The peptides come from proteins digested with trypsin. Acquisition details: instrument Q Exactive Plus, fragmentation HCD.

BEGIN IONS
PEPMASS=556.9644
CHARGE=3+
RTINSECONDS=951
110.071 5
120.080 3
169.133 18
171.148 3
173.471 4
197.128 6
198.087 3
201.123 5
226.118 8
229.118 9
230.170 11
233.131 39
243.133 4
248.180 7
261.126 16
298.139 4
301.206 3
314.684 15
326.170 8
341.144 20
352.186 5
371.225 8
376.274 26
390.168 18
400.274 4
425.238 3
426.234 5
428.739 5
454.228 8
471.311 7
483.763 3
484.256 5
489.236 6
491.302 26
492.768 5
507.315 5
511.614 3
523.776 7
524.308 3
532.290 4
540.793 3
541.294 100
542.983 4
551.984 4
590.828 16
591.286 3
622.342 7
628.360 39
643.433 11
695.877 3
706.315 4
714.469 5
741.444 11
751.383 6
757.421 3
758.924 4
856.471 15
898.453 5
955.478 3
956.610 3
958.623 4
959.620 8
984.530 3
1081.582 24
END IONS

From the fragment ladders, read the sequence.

Charge 3+ and m/z 556.9644 put the neutral mass of the precursor at 1667.871 Da.

Beginning at water plus a proton (19.018), read the y ions from the C-terminus:
y1 376.274: +357.256 = K(+229.16)
y2 491.302: +115.028 = D
y3 628.360: +137.058 = H
y4 741.444: +113.084 = L/I
y5 856.471: +115.027 = D
y6 984.530: +128.059 = Q
y7 1081.582: +97.052 = P
Last y -> MH+ (whole peptide): 587.30 = a gap that this step does not resolve

b-ion series, N-terminus onward, starting at 1.007 (a proton):
b2 261.126: +260.119 = a gap that fits L/I + M(+15.99), or P + Y (order open)
b3 390.168: +129.042 = E
b4 489.236: +99.068 = V

Joining the ladders at b 489.236 and y 1081.582: 99.07 = V

What the steps support is [260.119 Da]EVVPQDLHDK[+229.1629]; they leave the rest open. Any L could be I.

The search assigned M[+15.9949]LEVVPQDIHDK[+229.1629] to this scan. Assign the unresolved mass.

- M[+15.9949]L: calculated 260.119, observed 260.119
Total: 1667.876 Da calculated, 1667.871 Da from the precursor.

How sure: 99%
Interpreted peaks: immonium H at 110.071; b2-CH4SO at 197.128; internal-EV-CO at 201.123; internal-PQ at 226.118; internal-EV at 229.118; tag ion at 230.170; a2 at 233.131; internal-LE at 243.133; b2 at 261.126; y3(2+) at 314.684; b3-CH4SO at 326.170; internal-PQD at 341.144; y4(2+) at 371.225; y1 at 376.274; b3 at 390.168; b4-CH4SO at 425.238; y5(2+) at 428.739; internal-PQDI at 454.228; y6-H2O(2+) at 483.763; y6-NH3(2+) at 484.256; b4 at 489.236; y2 at 491.302; y6(2+) at 492.768; b5-CH4SO at 524.308; y7-H2O(2+) at 532.290; y7(2+) at 541.294; y8(2+) at 590.828; internal-PQDIH at 591.286; y3 at 628.360; y10-H2O(2+) at 695.877; internal-PQDIHD at 706.315; y4 at 741.444; y5 at 856.471; y6 at 984.530; y7 at 1081.582